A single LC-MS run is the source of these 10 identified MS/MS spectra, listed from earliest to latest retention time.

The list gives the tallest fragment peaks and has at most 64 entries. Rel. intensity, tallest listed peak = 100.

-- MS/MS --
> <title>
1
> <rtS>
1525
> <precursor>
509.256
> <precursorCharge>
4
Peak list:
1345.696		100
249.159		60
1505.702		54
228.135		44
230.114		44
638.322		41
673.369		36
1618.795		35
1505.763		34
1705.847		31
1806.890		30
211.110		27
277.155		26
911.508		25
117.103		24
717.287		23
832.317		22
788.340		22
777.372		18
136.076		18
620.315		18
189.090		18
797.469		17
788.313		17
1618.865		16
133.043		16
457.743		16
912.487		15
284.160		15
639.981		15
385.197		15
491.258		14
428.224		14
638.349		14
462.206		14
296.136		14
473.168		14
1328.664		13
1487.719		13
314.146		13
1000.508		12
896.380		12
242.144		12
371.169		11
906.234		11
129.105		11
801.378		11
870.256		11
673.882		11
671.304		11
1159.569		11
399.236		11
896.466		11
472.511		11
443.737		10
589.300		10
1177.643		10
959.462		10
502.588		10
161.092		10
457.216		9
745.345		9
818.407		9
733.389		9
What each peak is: imm(C(cam)) at 133.04 | b2-NH3 at 211.11 | b2 at 228.14 | y7^2+ at 399.24 | y4 at 428.22 | y13^3+ at 502.59 | y10^2+ at 589.30 | y7 at 797.47 | y8 at 912.49 | y17-NH3^2+ at 959.46 | y12-NH3 at 1328.66 | y12 at 1345.70 | y13-H2O at 1487.72 | y13 at 1505.70 | y14 at 1618.80 | y15 at 1705.85 | y16 at 1806.89
Matches:
1) VQTSLC(+57.02)PAHQDKLQHGSK (confidence 99%)
Modified residues: carbamidomethylation on C6
Share of listed intensity explained: 36%

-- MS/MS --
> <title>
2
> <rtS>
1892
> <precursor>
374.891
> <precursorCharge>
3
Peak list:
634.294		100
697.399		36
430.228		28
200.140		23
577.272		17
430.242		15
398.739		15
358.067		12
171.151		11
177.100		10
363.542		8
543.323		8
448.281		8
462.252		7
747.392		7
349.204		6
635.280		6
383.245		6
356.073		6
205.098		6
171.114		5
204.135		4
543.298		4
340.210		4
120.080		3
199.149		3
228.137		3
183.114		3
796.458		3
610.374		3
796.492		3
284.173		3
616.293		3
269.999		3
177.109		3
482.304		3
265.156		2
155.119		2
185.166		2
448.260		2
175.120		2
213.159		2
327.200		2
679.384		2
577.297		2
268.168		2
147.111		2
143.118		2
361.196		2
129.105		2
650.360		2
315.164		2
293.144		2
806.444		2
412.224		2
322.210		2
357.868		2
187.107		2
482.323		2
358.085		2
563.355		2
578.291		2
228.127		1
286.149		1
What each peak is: y1 at 147.11 | a2 at 200.14 | b2 at 228.14 | y2 at 284.17 | b3 at 327.20 | y6^2+ at 349.20 | y3 at 383.25 | y7^2+ at 398.74 | y4 at 482.30 | y5 at 610.37 | y6-H2O at 679.38 | y6 at 697.40 | y7 at 796.46
Matches:
1) NLVVSQVVHK (confidence 99%)
Modified residues: none
Share of listed intensity explained: 25%

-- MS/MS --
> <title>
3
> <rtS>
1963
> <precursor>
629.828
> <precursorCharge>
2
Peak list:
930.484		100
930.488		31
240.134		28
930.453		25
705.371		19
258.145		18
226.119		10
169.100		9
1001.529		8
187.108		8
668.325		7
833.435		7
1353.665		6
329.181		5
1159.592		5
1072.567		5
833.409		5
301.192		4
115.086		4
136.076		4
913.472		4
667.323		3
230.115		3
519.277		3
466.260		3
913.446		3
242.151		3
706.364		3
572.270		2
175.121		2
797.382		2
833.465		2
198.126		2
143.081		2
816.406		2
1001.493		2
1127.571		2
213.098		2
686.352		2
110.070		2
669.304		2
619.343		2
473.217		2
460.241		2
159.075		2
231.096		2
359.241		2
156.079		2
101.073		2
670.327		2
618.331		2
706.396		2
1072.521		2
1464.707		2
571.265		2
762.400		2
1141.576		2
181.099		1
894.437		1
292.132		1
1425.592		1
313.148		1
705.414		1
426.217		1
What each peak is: AA-CO internal at 115.09 | AA internal at 143.08 | SA internal at 159.08 | b2-H2O at 169.10 | y1 at 175.12 | b2 at 187.11 | PQ-CO internal at 198.13 | PQ internal at 226.12 | SAA internal at 230.12 | b3-H2O at 240.13 | b3 at 258.15 | b4 at 329.18 | y3 at 359.24 | y4 at 519.28 | y5 at 618.33 | y6 at 705.37 | y7-NH3 at 816.41 | y7 at 833.44 | y8-NH3 at 913.45 | y8 at 930.48 | y9 at 1001.53 | y10 at 1072.57 | y11-H2O at 1141.58 | y11 at 1159.59
Matches:
1) VSAAPQSVC(+57.02)ALR (confidence 99%)
Modified residues: carbamidomethylation on C9
Share of listed intensity explained: 63%

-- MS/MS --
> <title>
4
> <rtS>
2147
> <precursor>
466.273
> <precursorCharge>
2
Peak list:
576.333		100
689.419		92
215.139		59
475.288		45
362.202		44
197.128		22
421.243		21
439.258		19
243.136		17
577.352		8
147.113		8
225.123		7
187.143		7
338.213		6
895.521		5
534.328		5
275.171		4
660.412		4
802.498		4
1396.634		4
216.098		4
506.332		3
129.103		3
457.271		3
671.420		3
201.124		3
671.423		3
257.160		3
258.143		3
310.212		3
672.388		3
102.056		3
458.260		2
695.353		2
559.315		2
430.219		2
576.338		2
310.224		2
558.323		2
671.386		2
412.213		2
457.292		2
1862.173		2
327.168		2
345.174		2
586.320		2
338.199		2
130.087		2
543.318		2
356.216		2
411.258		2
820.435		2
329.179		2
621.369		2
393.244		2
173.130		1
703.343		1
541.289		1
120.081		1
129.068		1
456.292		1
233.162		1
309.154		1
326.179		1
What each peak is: a1 at 102.06 | y1-H2O at 129.10 | y1-NH3 at 130.09 | y1 at 147.11 | LS internal at 201.12 | a2 at 215.14 | SQ internal at 216.10 | b2-H2O at 225.12 | b2 at 243.14 | y2-H2O at 257.16 | y2-NH3 at 258.14 | y2 at 275.17 | b3-H2O at 338.21 | y3-NH3 at 345.17 | b3 at 356.22 | y3 at 362.20 | y7-NH3^2+ at 393.24 | b4-H2O at 439.26 | b4 at 457.27 | y4-NH3 at 458.26 | y4 at 475.29 | y5-H2O at 558.32 | y5-NH3 at 559.32 | y5 at 576.33 | y6-H2O at 671.42 | y6-NH3 at 672.39 | y6 at 689.42 | y7 at 802.50
Matches:
1) ELLTLSQK (confidence 99%)
Modified residues: none
Share of listed intensity explained: 78%

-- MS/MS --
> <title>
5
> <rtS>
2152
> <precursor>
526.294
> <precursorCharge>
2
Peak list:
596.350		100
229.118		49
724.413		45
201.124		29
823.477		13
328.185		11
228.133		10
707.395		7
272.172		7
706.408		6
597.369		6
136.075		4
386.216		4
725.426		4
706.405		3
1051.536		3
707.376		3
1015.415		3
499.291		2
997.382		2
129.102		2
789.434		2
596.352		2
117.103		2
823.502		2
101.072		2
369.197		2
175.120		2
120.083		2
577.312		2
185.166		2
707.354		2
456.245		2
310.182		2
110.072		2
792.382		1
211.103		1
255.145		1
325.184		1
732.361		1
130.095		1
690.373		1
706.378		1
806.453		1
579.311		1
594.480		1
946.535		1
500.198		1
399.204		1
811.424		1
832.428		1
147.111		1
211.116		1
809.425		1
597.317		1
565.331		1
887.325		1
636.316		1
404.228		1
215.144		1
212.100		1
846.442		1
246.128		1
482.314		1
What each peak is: imm(Q) at 101.07 | y1 at 175.12 | a2 at 201.12 | VQ internal at 228.13 | b2 at 229.12 | y2-NH3 at 255.15 | y2 at 272.17 | VQP internal at 325.18 | b3 at 328.19 | y3 at 386.22 | b4 at 456.25 | y4 at 499.29 | y5 at 596.35 | y6-NH3 at 707.38 | y6 at 724.41 | y7-NH3 at 806.45 | y7 at 823.48
Matches:
1) DLVQPINPR (confidence 99%)
Modified residues: none
Share of listed intensity explained: 49%

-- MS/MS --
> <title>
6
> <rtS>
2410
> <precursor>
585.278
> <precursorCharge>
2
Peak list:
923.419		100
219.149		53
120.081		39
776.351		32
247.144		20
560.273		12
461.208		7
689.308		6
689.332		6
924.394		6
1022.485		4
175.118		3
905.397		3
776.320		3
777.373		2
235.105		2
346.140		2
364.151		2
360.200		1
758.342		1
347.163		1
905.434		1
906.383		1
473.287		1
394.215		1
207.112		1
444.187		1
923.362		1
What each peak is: imm(F) at 120.08 | y1 at 175.12 | FS-CO internal at 207.11 | a2 at 219.15 | FS internal at 235.11 | b2 at 247.14 | FSE-H2O internal at 346.14 | y3 at 347.16 | FSE internal at 364.15 | b3 at 394.22 | y4-NH3 at 444.19 | y4 at 461.21 | y5 at 560.27 | y7-H2O at 758.34 | y7 at 776.35 | y8-H2O at 905.40 | y8-NH3 at 906.38 | y8 at 923.42 | y9 at 1022.49
Matches:
1) FVFSEVNGDR (confidence 99%)
Modified residues: none
Share of listed intensity explained: 91%

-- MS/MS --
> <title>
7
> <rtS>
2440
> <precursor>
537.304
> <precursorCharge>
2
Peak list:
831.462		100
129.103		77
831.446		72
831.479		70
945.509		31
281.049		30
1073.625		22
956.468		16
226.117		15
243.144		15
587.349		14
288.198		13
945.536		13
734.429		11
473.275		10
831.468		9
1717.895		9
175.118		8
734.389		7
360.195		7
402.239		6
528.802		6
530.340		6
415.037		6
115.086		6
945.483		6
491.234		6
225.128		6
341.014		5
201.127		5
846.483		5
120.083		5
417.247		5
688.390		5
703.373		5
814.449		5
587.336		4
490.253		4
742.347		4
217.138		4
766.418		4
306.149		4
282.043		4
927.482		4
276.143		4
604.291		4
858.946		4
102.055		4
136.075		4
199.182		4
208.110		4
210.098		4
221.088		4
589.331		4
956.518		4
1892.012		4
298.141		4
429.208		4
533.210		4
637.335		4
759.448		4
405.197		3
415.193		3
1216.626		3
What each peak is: imm(E) at 102.06 | imm(F) at 120.08 | y1 at 175.12 | b2-NH3 at 226.12 | b2 at 243.14 | y2 at 288.20 | y3 at 417.25 | p-NH3^2+ at 528.80 | y5 at 587.35 | y6 at 734.43 | y7-NH3 at 814.45 | y7 at 831.47 | y8 at 945.51
Matches:
1) KNPFGIEIR (confidence 99%)
Modified residues: none
Share of listed intensity explained: 19%

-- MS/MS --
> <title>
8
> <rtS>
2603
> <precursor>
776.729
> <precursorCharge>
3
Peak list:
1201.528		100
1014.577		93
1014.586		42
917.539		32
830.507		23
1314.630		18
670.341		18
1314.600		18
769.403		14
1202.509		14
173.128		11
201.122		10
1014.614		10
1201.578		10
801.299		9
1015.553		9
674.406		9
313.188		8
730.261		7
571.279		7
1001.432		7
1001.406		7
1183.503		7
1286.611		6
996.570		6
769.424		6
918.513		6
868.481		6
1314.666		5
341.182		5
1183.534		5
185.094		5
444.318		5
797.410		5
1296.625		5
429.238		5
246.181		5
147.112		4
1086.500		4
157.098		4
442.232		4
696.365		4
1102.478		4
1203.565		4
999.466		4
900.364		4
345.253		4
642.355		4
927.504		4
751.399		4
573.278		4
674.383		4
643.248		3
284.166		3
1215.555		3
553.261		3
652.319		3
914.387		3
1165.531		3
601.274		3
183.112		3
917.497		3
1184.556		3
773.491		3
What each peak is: y1 at 147.11 | GV internal at 157.10 | y3^2+ at 173.13 | b2-H2O at 183.11 | b2 at 201.12 | y2 at 246.18 | b3-H2O at 284.17 | PSGV internal at 341.18 | y3 at 345.25 | PSGVT internal at 442.23 | y4 at 444.32 | b12^2+ at 601.27 | y6 at 674.41 | b7 at 696.37 | y7 at 773.49 | b8 at 797.41 | y8 at 830.51 | y9 at 917.54 | y10-H2O at 996.57 | b10 at 999.47 | y10 at 1014.59 | b11 at 1086.50 | b12-H2O at 1183.53 | b12 at 1201.53 | a13 at 1286.61 | b13-H2O at 1296.63 | b13 at 1314.63
Matches:
1) VTTVASHTSDSDIPSGVTEVVVK (confidence 99%)
Modified residues: none
Share of listed intensity explained: 50%

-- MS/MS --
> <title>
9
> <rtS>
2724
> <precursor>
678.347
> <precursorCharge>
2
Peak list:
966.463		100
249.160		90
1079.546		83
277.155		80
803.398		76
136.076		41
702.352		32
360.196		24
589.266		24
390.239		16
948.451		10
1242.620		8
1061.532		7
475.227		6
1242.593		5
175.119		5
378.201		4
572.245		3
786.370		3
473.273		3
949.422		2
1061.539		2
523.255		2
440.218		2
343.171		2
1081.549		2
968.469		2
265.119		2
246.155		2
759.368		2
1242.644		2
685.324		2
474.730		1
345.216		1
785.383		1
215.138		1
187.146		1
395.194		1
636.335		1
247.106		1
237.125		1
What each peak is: imm(Y) at 136.08 | y1 at 175.12 | TL-CO internal at 187.15 | TL internal at 215.14 | YT-CO internal at 237.13 | y2 at 246.16 | YT-H2O internal at 247.11 | a2 at 249.16 | YT internal at 265.12 | b2 at 277.16 | y3-NH3 at 343.17 | y3 at 360.20 | LYT internal at 378.20 | b3 at 390.24 | YLY internal at 440.22 | y8-H2O^2+ at 474.73 | y4 at 475.23 | y5-NH3 at 572.25 | y5 at 589.27 | b5-H2O at 636.34 | y6-NH3 at 685.32 | y6 at 702.35 | y7-H2O at 785.38 | y7-NH3 at 786.37 | y7 at 803.40 | y8-H2O at 948.45 | y8 at 966.46 | y9-H2O at 1061.54 | y9 at 1079.55 | y10 at 1242.62
Matches:
1) IYLYTLNDNAR (confidence 99%)
Modified residues: none
Share of listed intensity explained: 96%

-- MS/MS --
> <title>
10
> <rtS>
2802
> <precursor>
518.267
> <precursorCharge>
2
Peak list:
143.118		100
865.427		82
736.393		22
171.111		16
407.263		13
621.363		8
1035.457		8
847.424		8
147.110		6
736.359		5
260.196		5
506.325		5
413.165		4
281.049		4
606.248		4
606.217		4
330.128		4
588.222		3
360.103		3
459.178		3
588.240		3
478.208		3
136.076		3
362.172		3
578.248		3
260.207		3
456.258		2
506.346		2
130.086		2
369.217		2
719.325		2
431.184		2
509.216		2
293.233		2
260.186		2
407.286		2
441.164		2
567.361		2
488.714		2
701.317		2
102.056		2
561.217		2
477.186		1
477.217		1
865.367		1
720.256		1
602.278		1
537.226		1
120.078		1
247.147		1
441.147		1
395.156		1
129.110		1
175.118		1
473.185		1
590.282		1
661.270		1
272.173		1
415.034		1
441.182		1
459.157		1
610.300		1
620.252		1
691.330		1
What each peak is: imm(E) at 102.06 | imm(F) at 120.08 | y1-NH3 at 130.09 | a2 at 143.12 | y1 at 147.11 | b2 at 171.11 | y2 at 260.20 | DDV internal at 330.13 | EDD internal at 360.10 | DVF internal at 362.17 | y3 at 407.26 | IEDD internal at 473.19 | y4 at 506.33 | y5 at 621.36 | y6 at 736.39 | y7-H2O at 847.42 | y7 at 865.43
Matches:
1) GIEDDVFIK (confidence 99%)
Modified residues: none
Share of listed intensity explained: 74%

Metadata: Species listed for the study: Pan troglodytes and Pongo pygmaeus. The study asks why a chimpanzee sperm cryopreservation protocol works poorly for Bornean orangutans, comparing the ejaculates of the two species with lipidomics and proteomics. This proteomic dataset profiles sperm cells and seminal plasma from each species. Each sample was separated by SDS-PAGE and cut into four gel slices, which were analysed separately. The sample: material: seminal plasma. Digestion: trypsin. Instrument for these spectra: Orbitrap Fusion.